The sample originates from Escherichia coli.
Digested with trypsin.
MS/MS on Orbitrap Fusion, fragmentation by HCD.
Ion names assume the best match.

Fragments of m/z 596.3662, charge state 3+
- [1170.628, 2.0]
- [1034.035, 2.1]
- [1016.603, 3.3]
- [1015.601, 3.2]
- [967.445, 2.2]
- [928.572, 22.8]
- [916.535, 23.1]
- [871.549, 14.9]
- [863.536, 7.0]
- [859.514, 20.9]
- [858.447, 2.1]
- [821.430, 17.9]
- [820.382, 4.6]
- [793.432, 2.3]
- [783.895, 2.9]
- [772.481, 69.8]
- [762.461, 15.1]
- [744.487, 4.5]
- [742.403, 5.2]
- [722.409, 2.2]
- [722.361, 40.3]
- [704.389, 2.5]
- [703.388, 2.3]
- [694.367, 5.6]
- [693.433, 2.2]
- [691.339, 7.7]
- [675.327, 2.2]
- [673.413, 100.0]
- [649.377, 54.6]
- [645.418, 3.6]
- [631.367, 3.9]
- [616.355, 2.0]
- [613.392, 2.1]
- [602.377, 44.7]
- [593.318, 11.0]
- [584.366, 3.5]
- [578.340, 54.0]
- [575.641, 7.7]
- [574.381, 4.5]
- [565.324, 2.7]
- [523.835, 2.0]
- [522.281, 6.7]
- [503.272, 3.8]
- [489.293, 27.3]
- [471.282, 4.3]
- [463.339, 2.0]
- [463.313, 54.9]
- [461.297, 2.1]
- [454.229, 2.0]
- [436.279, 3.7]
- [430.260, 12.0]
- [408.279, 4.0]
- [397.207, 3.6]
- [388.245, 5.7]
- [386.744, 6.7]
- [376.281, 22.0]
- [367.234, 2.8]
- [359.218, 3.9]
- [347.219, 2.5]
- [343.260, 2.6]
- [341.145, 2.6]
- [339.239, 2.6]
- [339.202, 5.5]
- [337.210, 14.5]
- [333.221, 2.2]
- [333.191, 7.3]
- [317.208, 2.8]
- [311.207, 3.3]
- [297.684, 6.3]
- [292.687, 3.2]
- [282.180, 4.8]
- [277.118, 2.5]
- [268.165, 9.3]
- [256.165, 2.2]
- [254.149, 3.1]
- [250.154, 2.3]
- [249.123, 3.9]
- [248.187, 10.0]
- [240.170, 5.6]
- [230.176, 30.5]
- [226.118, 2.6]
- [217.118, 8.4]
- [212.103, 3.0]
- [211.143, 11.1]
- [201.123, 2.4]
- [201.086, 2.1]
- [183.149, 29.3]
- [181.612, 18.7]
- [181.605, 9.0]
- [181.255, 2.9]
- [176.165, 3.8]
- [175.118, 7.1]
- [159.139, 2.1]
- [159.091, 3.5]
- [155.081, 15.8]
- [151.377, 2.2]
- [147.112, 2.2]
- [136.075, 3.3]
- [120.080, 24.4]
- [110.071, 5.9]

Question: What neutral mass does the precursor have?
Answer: It comes to 1786.077 Da, via (m/z − 1.00728) × 3.

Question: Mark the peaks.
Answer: 376.28 y1 +K(tmt); 463.31 y2 +S; 578.34 y3 +D; 649.38 y4 +A; 762.46 y5 +L; 859.51 y6 +P; 430.26 y6(2+); 916.54 y7 +G; 1015.60 y8 +V; 317.21 b1 +(tmt)-S; 388.25 b2 +A; 489.29 b3 +T; 602.38 b4 +I; 673.41 b5 +A; 772.48 b6 +V; 871.55 b7 +V; 928.57 b8 +G; 631.37 y4-H2O; 471.28 b3-H2O; 584.37 b4-H2O; 461.30 a3; 574.38 a4; 645.42 a5; 744.49 a6; 155.08 int GP; 183.15 int PL-CO; 211.14 int PL; 256.17 int VVG; 268.17 int GPL; 367.23 int VGPL; 1016.60 y8 iso1

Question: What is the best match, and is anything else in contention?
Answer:
1. (tmt)-SATIAVVGPLADSK(tmt): 99%

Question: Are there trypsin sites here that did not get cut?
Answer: There are none.

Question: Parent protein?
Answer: Periplasmic beta-glucosidase (bglX, P33363), residues 410 to 423.

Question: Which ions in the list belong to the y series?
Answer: y1, y2, y3, y4, y5, y6, y7 and y8.